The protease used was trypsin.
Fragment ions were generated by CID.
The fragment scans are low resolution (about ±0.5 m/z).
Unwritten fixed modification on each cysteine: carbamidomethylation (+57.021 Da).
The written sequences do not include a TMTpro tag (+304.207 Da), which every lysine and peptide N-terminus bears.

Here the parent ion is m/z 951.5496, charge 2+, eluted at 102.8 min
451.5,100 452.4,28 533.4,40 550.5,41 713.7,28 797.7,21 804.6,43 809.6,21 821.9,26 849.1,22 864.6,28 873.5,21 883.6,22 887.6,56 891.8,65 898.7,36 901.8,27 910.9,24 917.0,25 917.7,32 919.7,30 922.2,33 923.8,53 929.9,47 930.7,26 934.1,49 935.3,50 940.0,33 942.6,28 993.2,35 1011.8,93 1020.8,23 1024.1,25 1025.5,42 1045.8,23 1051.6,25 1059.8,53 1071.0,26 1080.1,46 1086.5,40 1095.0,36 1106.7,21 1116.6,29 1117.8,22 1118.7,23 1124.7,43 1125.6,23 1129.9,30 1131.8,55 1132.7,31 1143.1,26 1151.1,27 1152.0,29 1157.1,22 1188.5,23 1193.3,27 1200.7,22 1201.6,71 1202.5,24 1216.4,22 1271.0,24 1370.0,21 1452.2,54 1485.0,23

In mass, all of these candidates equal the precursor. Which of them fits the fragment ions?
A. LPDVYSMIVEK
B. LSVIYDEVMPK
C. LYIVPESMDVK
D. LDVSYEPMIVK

The answer is D.

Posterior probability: 99%
Explained peaks: 451.5 y1, 1011.8 b6, 891.8 y5, 550.5 y2, 533.4 b2, 864.6 b5-H2O, 452.4 y1 iso1, 942.6 parent-H2O++, 1271.0 y8, 1020.8 y6, 1485.0 y10, 1370.0 y9